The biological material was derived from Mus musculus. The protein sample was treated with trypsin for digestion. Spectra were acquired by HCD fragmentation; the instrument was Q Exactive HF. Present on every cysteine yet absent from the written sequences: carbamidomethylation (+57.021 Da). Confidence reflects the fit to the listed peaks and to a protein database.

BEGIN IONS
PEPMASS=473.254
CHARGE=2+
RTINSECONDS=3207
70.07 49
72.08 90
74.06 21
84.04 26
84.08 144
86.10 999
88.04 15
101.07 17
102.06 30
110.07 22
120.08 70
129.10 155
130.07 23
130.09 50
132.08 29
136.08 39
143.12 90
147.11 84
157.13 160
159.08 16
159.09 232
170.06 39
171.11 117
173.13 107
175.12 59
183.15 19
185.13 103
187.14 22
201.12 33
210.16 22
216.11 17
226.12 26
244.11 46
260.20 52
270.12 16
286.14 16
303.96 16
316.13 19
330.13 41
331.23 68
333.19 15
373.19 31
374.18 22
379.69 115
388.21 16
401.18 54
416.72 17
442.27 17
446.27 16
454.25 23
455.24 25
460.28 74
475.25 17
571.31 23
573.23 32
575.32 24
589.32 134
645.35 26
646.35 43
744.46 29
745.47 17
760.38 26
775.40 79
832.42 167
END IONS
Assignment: LGWEEALK
ID confidence: near certain
Next best: -
PTMs: none | Elemental formula: C44H68N10O13 | Theoretical neutral mass: 944.4967 Da | Intensity explained: 72% | Source protein: Nebulin (Neb, A0A571BF58) | Location: 2269-2276 | Taxon: Mus musculus | Precursor neutral mass: 944.493 Da | Order not fixed by the main ion series: none
Explained peaks: 84.04 imm. E-H2O; 84.08 imm. K-NH3; 86.10 imm. L/I; 102.06 imm. E; 129.10 y1-H2O; 130.09 y1-NH3; 143.12 a2; 147.11 y1; 157.13 int. AL-CO; 159.09 imm. W; 171.11 b2; 185.13 int. AL; 216.11 int. GW-CO; 244.11 int. GW; 260.20 y2; 316.13 int. WE; 330.13 int. EEA; 331.23 y3; 379.69 y6-NH3++; 388.21 y6++; 442.27 y4-H2O; 460.28 y4; 571.31 y5-H2O; 589.32 y5; 775.40 y6; 832.42 y7